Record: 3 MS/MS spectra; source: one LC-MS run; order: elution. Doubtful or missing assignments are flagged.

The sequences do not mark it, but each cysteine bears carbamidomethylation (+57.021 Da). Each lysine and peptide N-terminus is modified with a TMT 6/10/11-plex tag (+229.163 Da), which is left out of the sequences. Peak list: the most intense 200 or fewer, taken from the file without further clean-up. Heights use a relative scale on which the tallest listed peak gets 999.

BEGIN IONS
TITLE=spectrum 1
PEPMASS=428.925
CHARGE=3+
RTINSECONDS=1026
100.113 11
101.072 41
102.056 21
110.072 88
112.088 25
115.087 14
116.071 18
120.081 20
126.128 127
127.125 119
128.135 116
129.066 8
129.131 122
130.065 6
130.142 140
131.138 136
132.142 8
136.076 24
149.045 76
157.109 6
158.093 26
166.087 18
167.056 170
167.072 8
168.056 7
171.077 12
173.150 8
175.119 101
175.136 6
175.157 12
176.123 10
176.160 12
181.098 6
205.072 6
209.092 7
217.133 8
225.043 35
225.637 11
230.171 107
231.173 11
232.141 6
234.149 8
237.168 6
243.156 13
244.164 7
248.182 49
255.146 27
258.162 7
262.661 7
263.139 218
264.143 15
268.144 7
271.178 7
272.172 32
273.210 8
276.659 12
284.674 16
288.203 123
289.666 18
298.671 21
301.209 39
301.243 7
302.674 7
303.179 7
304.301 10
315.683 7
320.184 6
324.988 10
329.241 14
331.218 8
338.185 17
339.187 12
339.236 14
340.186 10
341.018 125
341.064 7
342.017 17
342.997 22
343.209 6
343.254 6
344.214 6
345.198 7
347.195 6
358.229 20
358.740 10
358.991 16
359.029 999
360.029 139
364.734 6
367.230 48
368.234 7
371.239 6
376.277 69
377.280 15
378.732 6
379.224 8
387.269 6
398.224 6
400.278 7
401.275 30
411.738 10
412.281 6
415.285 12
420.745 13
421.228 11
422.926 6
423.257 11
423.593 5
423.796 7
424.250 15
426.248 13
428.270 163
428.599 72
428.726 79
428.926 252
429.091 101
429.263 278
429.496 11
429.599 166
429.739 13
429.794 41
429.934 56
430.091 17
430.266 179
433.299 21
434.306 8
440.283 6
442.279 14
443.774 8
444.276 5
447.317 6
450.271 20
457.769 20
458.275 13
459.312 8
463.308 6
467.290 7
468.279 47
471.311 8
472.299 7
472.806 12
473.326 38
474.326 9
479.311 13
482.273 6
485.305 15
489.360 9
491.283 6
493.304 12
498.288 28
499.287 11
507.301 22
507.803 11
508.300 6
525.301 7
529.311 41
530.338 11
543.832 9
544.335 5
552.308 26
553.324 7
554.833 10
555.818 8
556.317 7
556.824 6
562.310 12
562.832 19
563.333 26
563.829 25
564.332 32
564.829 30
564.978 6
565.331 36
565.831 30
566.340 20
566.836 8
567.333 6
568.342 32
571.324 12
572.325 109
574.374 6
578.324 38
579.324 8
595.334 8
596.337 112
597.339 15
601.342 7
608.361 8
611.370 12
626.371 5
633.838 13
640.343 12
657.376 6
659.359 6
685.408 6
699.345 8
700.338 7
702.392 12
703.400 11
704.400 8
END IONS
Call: RELQSAVPR - fairly high, 90%
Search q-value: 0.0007 | Protein's organism: Rattus norvegicus
Ions assigned:
- 101.072: immonium Q
- 102.056: immonium E
- 112.088: immonium R-NH3
- 126.128: reporter
- 127.125: reporter
- 128.135: reporter
- 129.131: reporter
- 130.142: reporter
- 131.138: reporter
- 132.142: reporter+i
- 157.109: y1-H2O
- 158.093: y1-NH3
- 175.119: y1
- 176.123: y1+i
- 230.171: cleaved tag
- 231.173: cleaved tag+i
- 255.146: y2-NH3
- 258.162: b2²⁺
- 272.172: y2
- 320.184: y6-H2O²⁺
- 371.239: y3
- 378.732: b4²⁺
- 422.926: prec-H2O³⁺
- 428.926: prec³⁺
- 429.263: prec³⁺+i
- 429.599: prec³⁺+2i
- 429.934: prec³⁺+3i
- 442.279: y4
- 457.769: b6²⁺
- 458.275: b6²⁺+i
- 498.288: b2-NH3
- 499.287: b2-NH3+i
- 507.301: b7²⁺
- 507.803: b7²⁺+i
- 508.300: b7²⁺+2i
- 529.311: y5
- 611.370: b3-NH3
- 640.343: y6-NH3
- 657.376: y6

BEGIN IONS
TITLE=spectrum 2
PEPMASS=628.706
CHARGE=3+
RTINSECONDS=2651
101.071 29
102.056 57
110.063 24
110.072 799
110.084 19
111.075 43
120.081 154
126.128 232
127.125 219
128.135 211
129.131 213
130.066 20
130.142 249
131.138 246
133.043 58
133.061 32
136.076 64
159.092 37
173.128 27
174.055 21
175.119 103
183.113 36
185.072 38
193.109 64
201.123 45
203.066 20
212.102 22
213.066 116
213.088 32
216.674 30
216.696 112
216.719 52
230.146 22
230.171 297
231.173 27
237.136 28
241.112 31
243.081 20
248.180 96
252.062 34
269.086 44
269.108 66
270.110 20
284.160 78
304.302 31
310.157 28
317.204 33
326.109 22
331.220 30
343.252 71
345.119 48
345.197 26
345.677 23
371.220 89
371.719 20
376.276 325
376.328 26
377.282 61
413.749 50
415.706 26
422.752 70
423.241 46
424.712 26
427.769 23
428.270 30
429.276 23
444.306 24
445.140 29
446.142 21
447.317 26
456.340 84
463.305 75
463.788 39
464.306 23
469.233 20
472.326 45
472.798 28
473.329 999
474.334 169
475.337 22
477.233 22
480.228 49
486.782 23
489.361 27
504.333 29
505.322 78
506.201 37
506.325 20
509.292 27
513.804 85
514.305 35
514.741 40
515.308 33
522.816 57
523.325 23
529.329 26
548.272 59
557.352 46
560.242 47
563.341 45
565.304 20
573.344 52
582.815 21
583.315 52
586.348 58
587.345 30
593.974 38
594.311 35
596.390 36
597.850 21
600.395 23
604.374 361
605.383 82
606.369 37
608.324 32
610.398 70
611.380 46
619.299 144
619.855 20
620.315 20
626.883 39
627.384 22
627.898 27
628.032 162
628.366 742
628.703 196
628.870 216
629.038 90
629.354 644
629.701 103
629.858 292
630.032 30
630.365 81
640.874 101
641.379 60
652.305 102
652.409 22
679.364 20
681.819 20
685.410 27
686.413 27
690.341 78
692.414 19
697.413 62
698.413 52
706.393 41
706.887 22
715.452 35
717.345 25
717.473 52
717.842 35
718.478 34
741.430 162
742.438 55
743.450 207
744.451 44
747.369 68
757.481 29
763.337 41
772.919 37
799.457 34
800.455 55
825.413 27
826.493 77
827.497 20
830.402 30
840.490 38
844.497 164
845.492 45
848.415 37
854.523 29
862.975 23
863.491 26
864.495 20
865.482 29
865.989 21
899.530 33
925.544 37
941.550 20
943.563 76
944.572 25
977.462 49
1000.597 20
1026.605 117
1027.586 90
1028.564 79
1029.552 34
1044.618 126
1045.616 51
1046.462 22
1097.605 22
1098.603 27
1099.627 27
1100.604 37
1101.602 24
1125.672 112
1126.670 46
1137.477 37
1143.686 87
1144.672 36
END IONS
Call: TIEGITVTVHMPK - high, 99%
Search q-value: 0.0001 | Protein's organism: Rattus norvegicus
Ions assigned:
- 102.056: immonium E
- 110.072: immonium H
- 111.075: immonium H+i
- 126.128: reporter
- 127.125: reporter
- 128.135: reporter
- 129.131: reporter
- 130.142: reporter
- 131.138: reporter
- 173.128: int TV-CO
- 183.113: int TV-H2O
- 201.123: int TV
- 230.171: cleaved tag
- 231.173: cleaved tag+i
- 237.136: int VH
- 241.112: int HM-CO
- 269.108: int HM
- 270.110: int HM+i
- 331.220: b1
- 371.220: y4²⁺
- 371.719: y4²⁺+i
- 376.276: y1
- 377.282: y1+i
- 444.306: b2
- 473.329: y2
- 474.334: y2+i
- 475.337: y2+2i
- 573.344: b3
- 604.374: y3
- 628.703: prec³⁺
- 629.038: prec³⁺+i
- 640.874: b10²⁺
- 641.379: b10²⁺+i
- 706.393: b11²⁺
- 715.452: a5
- 741.430: y4
- 742.438: y4+i
- 743.450: b5
- 744.451: b5+i
- 826.493: b6-H2O
- 827.497: b6-H2O+i
- 840.490: y5
- 844.497: b6
- 925.544: b7-H2O
- 941.550: y6
- 943.563: b7
- 944.572: b7+i
- 1026.605: b8-H2O
- 1044.618: b8
- 1045.616: b8+i
- 1125.672: b9-H2O
- 1126.670: b9-H2O+i
- 1143.686: b9

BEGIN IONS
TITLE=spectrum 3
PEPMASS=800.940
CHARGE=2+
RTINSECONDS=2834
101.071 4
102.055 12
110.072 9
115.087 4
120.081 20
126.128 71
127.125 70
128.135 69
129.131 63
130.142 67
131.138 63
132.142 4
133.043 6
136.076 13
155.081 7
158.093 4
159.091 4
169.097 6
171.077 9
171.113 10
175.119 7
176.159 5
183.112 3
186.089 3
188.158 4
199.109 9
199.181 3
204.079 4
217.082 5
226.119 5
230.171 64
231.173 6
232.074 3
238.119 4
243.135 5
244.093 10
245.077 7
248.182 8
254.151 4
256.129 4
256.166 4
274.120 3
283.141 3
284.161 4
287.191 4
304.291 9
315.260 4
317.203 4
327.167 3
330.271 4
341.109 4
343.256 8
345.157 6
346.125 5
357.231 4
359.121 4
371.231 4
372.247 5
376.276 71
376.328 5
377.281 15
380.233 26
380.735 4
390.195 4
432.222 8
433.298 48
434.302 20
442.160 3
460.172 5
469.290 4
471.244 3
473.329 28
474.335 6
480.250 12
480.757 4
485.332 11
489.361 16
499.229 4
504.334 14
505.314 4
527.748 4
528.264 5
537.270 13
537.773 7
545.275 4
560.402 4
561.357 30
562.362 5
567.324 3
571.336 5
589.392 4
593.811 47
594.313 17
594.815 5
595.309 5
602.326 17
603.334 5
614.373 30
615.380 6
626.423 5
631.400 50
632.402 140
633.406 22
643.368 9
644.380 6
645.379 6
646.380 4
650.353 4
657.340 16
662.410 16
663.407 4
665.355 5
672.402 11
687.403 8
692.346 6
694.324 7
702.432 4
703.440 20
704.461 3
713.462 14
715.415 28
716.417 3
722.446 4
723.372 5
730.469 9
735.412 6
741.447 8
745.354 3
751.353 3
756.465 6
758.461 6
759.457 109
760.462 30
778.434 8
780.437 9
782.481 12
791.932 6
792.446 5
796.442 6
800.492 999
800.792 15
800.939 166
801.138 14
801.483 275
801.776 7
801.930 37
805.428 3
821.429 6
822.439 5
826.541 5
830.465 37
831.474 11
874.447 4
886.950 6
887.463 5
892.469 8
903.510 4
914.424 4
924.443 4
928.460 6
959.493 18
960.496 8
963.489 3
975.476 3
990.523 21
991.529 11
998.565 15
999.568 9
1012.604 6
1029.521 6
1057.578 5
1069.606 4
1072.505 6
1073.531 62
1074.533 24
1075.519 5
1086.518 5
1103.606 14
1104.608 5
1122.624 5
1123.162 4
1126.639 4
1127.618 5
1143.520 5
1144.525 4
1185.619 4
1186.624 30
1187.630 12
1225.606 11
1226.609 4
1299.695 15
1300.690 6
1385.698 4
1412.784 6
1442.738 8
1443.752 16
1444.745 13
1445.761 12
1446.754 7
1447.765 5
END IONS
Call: GEEFLSAFDK - low, 45%
Ions assigned:
- 102.055: immonium E
- 120.081: immonium F
- 126.128: reporter
- 127.125: reporter
- 128.135: reporter
- 129.131: reporter
- 130.142: reporter
- 131.138: reporter
- 132.142: reporter+i
- 230.171: cleaved tag
- 231.173: cleaved tag+i
- 287.191: b1
- 376.276: y1
- 377.281: y1+i
- 545.275: b3
- 692.346: b4
- 778.434: y5-H2O
- 791.932: prec-H2O²⁺
- 796.442: y5
- 800.939: prec²⁺
- 805.428: b5
- 874.447: b6-H2O
- 892.469: b6
- 963.489: b7
- 1225.606: b9
- 1226.609: b9+i

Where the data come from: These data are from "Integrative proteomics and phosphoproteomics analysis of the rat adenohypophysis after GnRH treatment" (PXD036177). The sample originates from Rattus norvegicus. Sample conditions: material: adenohypophysis; multiplexed conditions: negative control and GnRH (gonadorelin) treated. For digestion, trypsin was used. These are HCD spectra acquired on Q Exactive HF.